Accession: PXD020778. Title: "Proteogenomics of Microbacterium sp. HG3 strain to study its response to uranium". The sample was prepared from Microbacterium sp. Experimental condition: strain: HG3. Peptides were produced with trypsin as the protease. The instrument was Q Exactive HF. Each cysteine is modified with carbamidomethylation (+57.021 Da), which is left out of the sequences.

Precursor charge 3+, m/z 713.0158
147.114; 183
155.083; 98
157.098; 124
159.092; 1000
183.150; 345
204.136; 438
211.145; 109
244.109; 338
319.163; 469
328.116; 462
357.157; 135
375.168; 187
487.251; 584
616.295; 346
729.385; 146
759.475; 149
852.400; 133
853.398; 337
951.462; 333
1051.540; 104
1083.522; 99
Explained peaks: 147.11 (y1 +K) | 204.14 (y2 +G) | 319.16 (y3 +D) | 487.25 (y5 +PA) | 616.30 (y6 +E) | 729.39 (y7 +I) | 157.10 (b2 +VG) | 328.12 (PDD internal)
Interpretation: VGLPDDPATQM[+15.9949]GPIIEPADGK
Estimated confidence: strong
Could also be: none in contention
Modified residues: oxidation on M11
Monoisotopic mass: 2136.0409 Da
Cleavages seen: 7 of 20
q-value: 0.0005
Neutral mass: 2136.026 Da